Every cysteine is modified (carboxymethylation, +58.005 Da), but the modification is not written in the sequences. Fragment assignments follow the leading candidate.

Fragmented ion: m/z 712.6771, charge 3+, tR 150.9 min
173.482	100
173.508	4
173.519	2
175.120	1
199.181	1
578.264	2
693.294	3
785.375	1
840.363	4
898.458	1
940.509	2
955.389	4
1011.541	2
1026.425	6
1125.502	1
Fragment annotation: 175.12 [y1], 199.18 [a2], 578.26 [y4], 693.29 [y5], 840.36 [y6], 940.51 [b8], 955.39 [y7], 1011.54 [b9], 1026.43 [y8], 1125.50 [y9]
Best match: ILLDQVEEAVADFDECIR
Confidence in the match: very likely
Mods: only the fixed ones
Calculated monoisotopic mass: 2135.0093 Da
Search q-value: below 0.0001
Neutral mass: 2135.009 Da

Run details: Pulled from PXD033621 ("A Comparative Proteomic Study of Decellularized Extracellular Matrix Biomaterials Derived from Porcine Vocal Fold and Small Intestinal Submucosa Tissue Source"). Origin (species): Sus scrofa. Recorded for this sample: material: vocal fold; treatment: decellularized. Protein digestion was performed with trypsin. Spectra from Orbitrap Fusion.